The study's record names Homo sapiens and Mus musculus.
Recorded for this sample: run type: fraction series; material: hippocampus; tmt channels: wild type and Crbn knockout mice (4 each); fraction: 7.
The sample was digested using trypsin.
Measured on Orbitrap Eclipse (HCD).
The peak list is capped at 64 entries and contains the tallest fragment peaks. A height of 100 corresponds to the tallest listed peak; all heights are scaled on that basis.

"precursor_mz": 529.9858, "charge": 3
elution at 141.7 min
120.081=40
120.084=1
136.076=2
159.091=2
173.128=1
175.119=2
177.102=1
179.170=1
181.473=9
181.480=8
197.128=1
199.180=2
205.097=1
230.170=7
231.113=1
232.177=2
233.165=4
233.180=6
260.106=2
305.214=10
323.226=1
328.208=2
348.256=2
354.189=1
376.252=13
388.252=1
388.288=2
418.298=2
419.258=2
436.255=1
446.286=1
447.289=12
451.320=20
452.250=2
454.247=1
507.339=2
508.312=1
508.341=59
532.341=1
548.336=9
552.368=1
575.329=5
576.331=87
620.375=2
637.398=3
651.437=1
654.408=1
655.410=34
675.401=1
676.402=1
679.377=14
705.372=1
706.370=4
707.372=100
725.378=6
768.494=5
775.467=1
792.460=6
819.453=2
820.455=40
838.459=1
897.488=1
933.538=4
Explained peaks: 451.32 y1 +K(tmtpro), 508.34 y2 +G, 655.41 y3 +F, 328.21 y3++, 768.49 y4 +L, 376.25 b1 +(tmtpro)-A, 447.29 b2 +A, 576.33 b3 +E, 707.37 b4 +M, 820.46 b5 +L, 933.54 b6 +L, 637.40 y3-H2O, 348.26 a1, 548.34 a3, 679.38 a4, 792.46 a5, 177.10 int(FG-CO), 205.10 int(FG), 120.08 immonium F, 305.21 tag ion
Shortlist:
#1 (tmtpro)-AAEMLLFGK(tmtpro) (confidence 0.99)
Elemental formula: C61[13C]14H124N12[15N]4O18S
Calculated mass: 1586.9351 Da
Cleavages seen: 8 of 8
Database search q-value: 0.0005
Stretches of unproven order: none